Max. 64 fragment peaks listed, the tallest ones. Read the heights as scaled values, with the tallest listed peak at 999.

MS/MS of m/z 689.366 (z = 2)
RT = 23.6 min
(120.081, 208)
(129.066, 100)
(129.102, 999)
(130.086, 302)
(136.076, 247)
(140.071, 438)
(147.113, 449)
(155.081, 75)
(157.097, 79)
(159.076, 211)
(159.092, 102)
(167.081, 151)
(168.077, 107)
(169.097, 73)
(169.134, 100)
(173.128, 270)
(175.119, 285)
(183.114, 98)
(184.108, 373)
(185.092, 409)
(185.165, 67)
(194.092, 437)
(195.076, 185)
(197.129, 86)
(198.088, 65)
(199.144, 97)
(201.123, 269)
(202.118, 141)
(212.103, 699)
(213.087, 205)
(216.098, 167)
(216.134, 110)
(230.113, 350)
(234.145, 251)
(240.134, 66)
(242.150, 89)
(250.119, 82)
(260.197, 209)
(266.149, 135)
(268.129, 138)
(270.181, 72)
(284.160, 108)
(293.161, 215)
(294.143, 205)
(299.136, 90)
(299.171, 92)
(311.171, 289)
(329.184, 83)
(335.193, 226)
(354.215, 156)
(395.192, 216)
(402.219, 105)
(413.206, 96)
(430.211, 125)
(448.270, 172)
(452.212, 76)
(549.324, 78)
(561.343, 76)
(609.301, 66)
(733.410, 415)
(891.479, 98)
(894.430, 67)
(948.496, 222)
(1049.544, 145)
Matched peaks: 147.113 is y1+ | 234.145 is y2+ | 335.193 is y3+ | 549.324 is y5+ | 733.410 is y7+ | 891.479 is y9+ | 948.496 is y10+ | 1049.544 is y11+ | 230.113 is b2+ | 329.184 is b3+ | 129.102 is y1-H2O+ | 130.086 is y1-NH3+ | 216.134 is y2-H2O+ | 212.103 is b2-H2O+ | 213.087 is b2-NH3+ | 311.171 is b3-H2O+ | 413.206 is b4-NH3+ | 202.118 is a2+ | 198.088 is int. TGG-H2O | 216.098 is int. TGG
Candidate sequences:
#1 QTVTGGTPSTLTSK, probability 0.99
Formula: C57H100N16O23
Explained intensity: 43%
Bond coverage: 9 of 13
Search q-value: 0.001
Protein: SLH domain-containing protein (BN381_720001, R4Z7G1)
Location: 141-154
Order taken from the database: Q1-T2, G6-T7, P8-S9, T10-L11

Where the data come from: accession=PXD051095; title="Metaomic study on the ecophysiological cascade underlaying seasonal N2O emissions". Conditions of this sample: organism: wastewater treatment plant microbial community; extract: total protein, tryptic peptides. Protein digestion was performed with trypsin. Fragmentation was carried out by HCD, with Q Exactive Plus as the instrument.